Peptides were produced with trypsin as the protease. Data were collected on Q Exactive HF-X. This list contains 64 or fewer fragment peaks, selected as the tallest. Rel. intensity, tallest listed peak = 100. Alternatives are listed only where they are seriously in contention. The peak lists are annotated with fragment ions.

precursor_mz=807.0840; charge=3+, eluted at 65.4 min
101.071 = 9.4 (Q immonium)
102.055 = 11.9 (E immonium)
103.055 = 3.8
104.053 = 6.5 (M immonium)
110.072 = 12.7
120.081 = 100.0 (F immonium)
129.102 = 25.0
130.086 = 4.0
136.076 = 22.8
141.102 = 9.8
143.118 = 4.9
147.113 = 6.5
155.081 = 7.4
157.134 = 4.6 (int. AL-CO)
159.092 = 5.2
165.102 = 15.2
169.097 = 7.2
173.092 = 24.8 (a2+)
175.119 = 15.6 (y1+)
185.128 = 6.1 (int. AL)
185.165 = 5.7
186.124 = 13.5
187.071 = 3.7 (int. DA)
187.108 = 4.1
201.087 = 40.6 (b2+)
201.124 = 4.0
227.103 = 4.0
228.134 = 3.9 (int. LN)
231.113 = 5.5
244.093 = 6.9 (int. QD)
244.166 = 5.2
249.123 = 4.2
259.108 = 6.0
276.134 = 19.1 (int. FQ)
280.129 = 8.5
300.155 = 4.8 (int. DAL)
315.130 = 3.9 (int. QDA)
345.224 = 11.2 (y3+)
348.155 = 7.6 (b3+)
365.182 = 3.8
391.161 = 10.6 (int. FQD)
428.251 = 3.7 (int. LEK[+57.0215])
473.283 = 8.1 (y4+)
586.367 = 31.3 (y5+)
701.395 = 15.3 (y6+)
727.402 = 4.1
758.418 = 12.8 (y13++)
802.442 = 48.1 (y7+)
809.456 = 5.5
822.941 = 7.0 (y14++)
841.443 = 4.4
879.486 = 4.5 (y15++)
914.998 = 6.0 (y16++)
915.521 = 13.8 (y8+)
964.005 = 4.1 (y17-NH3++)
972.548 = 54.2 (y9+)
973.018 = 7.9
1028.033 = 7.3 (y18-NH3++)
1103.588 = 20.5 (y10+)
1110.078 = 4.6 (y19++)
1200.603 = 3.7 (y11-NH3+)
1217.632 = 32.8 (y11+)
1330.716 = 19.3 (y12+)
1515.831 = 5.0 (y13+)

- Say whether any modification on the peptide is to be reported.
  Yes, record carbamidomethylation on K9.

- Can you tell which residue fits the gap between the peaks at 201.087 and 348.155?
  Observed 147.068, residue mass 147.068, matched to phenylalanine (F).

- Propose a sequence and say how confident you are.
  AEFQDALEK[+57.0215]LNMGITDLQGLR - 90%

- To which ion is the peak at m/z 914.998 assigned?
  The identity of the m/z 914.998 peak is y16++: the last 16 residues (ALEKLNMGITDLQGLR), charge 2+.

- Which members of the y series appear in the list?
  y1, y3, y4, y5, y6, y7, y8, y9, y10, y11, y12, y13, y14, y15, y16 and y19.

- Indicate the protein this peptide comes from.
  Complement C4-A (C4A, P0C0L4, Homo sapiens), residues 317 to 337; number of other genes with the same peptide: 1.